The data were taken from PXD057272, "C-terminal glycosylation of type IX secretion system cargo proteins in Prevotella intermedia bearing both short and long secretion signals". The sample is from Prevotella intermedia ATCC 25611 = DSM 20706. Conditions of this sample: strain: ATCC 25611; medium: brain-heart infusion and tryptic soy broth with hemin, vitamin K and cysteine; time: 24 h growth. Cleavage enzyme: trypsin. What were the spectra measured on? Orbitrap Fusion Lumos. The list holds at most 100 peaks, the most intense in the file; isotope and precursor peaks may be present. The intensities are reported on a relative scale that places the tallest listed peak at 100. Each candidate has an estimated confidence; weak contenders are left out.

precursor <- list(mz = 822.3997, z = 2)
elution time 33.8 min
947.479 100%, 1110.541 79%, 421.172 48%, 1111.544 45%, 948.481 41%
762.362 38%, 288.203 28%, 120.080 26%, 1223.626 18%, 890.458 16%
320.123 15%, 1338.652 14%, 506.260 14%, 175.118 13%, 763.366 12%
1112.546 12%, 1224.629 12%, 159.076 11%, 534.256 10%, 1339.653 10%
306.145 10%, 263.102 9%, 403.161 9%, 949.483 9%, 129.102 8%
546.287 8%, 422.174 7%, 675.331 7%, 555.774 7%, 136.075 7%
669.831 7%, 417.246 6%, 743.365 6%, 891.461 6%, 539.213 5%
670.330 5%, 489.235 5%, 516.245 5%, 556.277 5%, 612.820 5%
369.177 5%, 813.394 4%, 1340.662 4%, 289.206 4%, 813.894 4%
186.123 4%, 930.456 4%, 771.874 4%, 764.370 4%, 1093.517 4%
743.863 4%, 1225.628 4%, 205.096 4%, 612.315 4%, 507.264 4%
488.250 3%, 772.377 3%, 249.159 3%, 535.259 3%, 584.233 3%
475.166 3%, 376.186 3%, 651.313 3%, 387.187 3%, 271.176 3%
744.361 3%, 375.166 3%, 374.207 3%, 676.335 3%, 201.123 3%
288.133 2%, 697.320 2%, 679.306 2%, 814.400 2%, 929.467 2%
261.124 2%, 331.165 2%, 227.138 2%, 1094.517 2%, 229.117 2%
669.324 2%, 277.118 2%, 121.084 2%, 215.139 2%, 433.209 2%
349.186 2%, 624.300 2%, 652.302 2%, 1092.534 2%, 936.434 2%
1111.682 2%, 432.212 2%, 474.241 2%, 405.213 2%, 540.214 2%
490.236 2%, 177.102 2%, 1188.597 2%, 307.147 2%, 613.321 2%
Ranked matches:
1) TGFDLYGKSEEEIR (prob. 0.99)
Molecular formula: C72H110N18O26; Calculated monoisotopic mass: 1642.7839 Da; Intensity explained: 92%; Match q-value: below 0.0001; Taxon: Prevotella intermedia; Precursor neutral mass: 1642.785 Da; Residues the ladder does not order: none
Peaks accounted for: [(947.479, "y8"), (1110.541, "y9"), (421.172, "b4"), (1111.544, "y9 13C"), (948.481, "y8 13C"), (762.362, "y6"), (288.203, "y2"), (120.080, "imm. F"), (1223.626, "y10"), (890.458, "y7"), (320.123, "int(GFD)"), (1338.652, "y11"), (506.260, "a5"), (175.118, "y1"), (763.366, "y6 13C"), (1112.546, "y9 13C2"), (1224.629, "y10 13C"), (159.076, "b2"), (534.256, "b5"), (1339.653, "y11 13C"), (306.145, "b3"), (263.102, "int(FD)"), (403.161, "b4-H2O"), (949.483, "y8 13C2"), (546.287, "y4"), (422.174, "b4 13C"), (675.331, "y5"), (555.774, "y9^2"), (136.075, "imm. Y"), (669.831, "y11^2"), (417.246, "y3"), (743.365, "y12^2"), (891.461, "y7 13C"), (670.330, "y11^2 13C"), (516.245, "b5-H2O"), (556.277, "y9^2 13C"), (612.820, "y10^2 13C"), (813.394, "parent-H2O^2"), (1340.662, "y11 13C2"), (289.206, "y2 13C"), (813.894, "parent-H2O^2 13C"), (186.123, "int(GK)"), (930.456, "y8-NH3"), (771.874, "y13^2"), (764.370, "y6 13C2"), (1093.517, "y9-NH3"), (743.863, "y12^2 13C"), (1225.628, "y10 13C2"), (205.096, "int(GF)"), (612.315, "y10^2"), (507.264, "a5 13C"), (772.377, "y13^2 13C"), (535.259, "b5 13C"), (475.166, "int(SEEE)"), (376.186, "int(FDL)"), (271.176, "y2-NH3"), (744.361, "y12^2 13C2"), (676.335, "y5 13C"), (201.123, "int(DL-CO)"), (288.133, "b3-H2O"), (697.320, "b6"), (679.306, "b6-H2O"), (814.400, "parent-H2O^2 13C2"), (929.467, "y8-H2O"), (1094.517, "y9-NH3 13C"), (229.117, "int(DL)"), (669.324, "a6"), (121.084, "imm. F 13C"), (433.209, "b8-NH3^2"), (349.186, "int(YGK)"), (1092.534, "y9-H2O"), (474.241, "y8^2"), (177.102, "int(GF-CO)"), (307.147, "b3 13C"), (613.321, "y10^2 13C2")]